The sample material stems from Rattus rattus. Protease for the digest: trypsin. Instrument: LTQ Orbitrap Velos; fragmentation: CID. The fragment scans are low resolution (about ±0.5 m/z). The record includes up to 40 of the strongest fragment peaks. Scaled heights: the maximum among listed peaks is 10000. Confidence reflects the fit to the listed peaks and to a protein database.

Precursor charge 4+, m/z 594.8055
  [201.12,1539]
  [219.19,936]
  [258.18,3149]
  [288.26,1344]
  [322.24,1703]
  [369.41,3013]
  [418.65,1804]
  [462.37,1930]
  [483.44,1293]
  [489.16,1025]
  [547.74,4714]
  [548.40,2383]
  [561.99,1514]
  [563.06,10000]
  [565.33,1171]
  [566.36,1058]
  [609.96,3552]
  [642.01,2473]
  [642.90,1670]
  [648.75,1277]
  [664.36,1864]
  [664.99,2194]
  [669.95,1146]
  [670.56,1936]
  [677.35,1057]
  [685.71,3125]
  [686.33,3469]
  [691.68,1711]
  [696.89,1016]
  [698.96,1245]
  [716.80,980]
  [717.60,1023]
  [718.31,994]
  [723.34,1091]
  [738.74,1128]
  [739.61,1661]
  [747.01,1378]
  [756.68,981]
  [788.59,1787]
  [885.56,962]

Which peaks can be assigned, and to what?
547.74 (b4 2+ or y13 3+) | 685.71 (b12 3+) | 369.41 (b1 2+) | 642.01 (y10 2+) | 322.24 (y2) | 561.99 (b9 3+) | 565.33 (y4) | 677.35 (y5-NH3) | 489.16 (b7 3+)

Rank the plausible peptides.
{"[iTRAQ8plex]-K[iTRAQ8plex]VEEVRDAM[Oxidation]ENEM[Oxidation]R": "98%"}

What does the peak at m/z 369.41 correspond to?
m/z: 369.41 | Ion: b1 2+ | Description: the first residue (K), charge 2+

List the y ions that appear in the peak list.
y2, y4 and y10.

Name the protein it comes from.
MICOS complex subunit Mic60 (Immt, Q3KR86, Rattus norvegicus), residues 419 to 432.

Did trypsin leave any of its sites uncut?
2 (after K1 and R6).